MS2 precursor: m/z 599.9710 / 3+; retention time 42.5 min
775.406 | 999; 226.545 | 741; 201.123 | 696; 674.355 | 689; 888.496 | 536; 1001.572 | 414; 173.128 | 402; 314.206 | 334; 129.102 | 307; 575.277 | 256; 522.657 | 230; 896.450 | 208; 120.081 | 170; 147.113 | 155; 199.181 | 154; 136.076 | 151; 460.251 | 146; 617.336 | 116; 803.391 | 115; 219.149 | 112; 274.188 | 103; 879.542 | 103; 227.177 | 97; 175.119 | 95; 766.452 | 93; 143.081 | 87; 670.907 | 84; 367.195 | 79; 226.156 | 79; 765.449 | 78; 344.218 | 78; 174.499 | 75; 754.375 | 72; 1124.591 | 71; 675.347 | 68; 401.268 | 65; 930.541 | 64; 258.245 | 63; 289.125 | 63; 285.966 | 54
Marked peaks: y1+ = 175.119 | y2+ = 274.188 | y4+ = 460.251 | y5+ = 575.277 | y6+ = 674.355 | y7+ = 803.391 | b2+ = 143.081 | b9+ = 896.450
Sequence: AATSVHTVEVEVDGEVR (confident)
PTMs: none
Elemental formula: C75H124N22O29
Share of listed intensity explained: 20%
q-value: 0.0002
Order taken from the database: T3-E9, G14-E15

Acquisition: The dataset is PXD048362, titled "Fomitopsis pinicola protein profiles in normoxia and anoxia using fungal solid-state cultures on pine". organism=Fomitopsis pinicola. Cleavage enzyme: trypsin. The instrument in this experiment was Orbitrap Exploris 480.